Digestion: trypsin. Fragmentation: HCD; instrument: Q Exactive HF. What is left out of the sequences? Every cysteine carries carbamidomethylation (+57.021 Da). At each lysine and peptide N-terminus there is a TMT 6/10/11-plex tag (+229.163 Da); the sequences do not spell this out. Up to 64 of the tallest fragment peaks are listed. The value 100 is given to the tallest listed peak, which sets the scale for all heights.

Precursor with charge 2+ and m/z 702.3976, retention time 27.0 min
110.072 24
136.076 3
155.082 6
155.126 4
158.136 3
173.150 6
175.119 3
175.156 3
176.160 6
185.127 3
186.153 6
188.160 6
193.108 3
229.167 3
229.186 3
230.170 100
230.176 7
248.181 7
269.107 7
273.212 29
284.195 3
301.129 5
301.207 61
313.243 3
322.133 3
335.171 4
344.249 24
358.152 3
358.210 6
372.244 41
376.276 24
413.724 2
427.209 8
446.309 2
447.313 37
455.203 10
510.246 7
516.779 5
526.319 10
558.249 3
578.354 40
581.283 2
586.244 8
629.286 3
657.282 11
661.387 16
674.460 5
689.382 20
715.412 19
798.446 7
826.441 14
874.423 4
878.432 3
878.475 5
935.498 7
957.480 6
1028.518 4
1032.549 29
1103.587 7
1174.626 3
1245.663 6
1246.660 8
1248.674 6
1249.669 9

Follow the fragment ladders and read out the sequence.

Precursor: m/z 702.3976; charge: 2+; neutral mass: 1402.781 Da.

y series read C-terminus first; origin at water plus a proton (19.018):
y1 376.276: +357.258 = K(+229.16)
y2 447.313: +71.037 = A
y3 578.354: +131.041 = M
y4 715.412: +137.058 = H
y5 878.475: +163.063 = Y
y6 935.498: +57.023 = G
y7 1032.549: +97.051 = P
y8 1103.587: +71.038 = A
Subtracting the last y ion from MH+: 300.20 = A with the terminal +229.16

b ladder from the N-terminus, baseline proton = 1.007:
b1 301.207: +300.200 = A with the terminal +229.16
b2 372.244: +71.037 = A
b4 526.319: +154.075 = tentatively G + P, order unknown
b5 689.382: +163.063 = Y
b6 826.441: +137.059 = H
b7 957.480: +131.039 = M
b8 1028.518: +71.038 = A
Step from the last b ion to MH+ less water: 357.26 = K(+229.16)

Calculated mass 1402.780 Da; matched peptide AAPGYHMAK.

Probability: 99%
Identified fragments: {"110.072": "Imm-H", "136.076": "Imm-Y", "155.082": "internal PG", "230.170": "cleaved tag", "269.107": "internal HM", "273.212": "a1", "301.129": "internal YH", "301.207": "b1", "344.249": "a2", "358.152": "internal GYH", "358.210": "y4^2+", "372.244": "b2", "376.276": "y1", "413.724": "b6^2+", "447.313": "y2", "455.203": "internal PGYH", "516.779": "y7^2+", "526.319": "b4", "578.354": "y3", "586.244": "internal PGYHM", "657.282": "internal PGYHMA", "661.387": "a5", "689.382": "b5", "715.412": "y4", "798.446": "a6", "826.441": "b6", "878.475": "y5", "935.498": "y6", "957.480": "b7", "1028.518": "b8", "1032.549": "y7", "1103.587": "y8"}